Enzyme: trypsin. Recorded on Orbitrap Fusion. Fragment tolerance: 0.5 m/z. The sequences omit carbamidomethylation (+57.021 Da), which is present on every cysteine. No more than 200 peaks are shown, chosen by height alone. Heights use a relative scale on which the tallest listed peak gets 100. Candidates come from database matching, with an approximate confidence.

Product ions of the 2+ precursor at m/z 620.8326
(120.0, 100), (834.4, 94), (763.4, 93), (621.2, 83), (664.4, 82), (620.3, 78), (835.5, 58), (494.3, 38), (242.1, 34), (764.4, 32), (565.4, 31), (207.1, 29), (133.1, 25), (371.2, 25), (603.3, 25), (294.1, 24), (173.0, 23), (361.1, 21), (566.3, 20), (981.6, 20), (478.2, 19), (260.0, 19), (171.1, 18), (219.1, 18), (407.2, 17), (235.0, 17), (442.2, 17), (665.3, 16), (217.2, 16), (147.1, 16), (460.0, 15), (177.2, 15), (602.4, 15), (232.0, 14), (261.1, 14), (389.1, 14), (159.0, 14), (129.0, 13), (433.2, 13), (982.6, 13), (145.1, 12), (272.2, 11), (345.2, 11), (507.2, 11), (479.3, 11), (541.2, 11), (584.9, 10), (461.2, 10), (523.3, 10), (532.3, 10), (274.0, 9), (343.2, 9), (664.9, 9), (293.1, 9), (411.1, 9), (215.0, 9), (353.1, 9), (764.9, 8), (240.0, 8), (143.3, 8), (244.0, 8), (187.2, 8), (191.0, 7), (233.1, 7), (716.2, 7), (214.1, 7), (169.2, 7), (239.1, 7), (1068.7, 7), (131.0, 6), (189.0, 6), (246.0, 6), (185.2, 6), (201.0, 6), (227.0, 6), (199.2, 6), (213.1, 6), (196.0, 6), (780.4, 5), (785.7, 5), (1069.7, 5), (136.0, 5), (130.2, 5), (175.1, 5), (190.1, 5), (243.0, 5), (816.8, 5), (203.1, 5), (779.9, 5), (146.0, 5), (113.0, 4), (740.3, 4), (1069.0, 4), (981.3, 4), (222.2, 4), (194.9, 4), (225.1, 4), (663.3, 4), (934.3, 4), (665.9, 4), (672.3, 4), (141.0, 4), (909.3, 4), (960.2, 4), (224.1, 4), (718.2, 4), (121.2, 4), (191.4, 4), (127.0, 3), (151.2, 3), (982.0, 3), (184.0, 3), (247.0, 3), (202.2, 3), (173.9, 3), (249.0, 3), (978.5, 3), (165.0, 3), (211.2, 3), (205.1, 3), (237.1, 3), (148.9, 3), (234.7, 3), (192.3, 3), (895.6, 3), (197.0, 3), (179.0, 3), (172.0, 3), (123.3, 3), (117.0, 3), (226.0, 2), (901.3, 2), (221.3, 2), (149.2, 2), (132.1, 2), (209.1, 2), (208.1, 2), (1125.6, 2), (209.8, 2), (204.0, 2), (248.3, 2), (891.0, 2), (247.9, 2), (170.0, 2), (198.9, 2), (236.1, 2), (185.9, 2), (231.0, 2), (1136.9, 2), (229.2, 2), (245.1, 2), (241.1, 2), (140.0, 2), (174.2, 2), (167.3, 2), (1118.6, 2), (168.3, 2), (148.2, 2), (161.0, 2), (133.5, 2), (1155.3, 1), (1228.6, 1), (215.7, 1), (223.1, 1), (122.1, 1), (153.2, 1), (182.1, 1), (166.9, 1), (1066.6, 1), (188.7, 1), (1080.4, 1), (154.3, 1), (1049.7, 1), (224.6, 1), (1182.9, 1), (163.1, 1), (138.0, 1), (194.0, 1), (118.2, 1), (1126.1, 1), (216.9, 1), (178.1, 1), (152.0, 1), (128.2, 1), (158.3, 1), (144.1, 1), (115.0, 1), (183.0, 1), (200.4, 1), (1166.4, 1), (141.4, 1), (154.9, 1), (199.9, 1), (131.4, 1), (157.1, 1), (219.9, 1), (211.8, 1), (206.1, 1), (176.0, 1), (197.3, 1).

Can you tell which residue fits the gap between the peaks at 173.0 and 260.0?
Gap 87.0: serine (S), residue mass 87.0.

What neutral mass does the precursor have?
From (m/z − 1.00728) × 2 we get 1239.651 Da.

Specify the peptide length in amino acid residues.
12 residues long.

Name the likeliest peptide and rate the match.
DGSFAVVASLFK
Estimated confidence: secure

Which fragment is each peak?
120.0 immonium F, 834.4 y8, 763.4 y7, 664.4 y6, 835.5 y8 isotope, 494.3 y4, 242.1 b3-H2O, 764.4 y7 isotope, 565.4 y5, 294.1 y2, 173.0 b2, 981.6 y9, 478.2 b5, 260.0 b3, 407.2 y3, 147.1 y1, 232.0 a3, 389.1 b4-H2O, 129.0 y1-H2O, 145.1 a2, 1068.7 y10, 1125.6 y11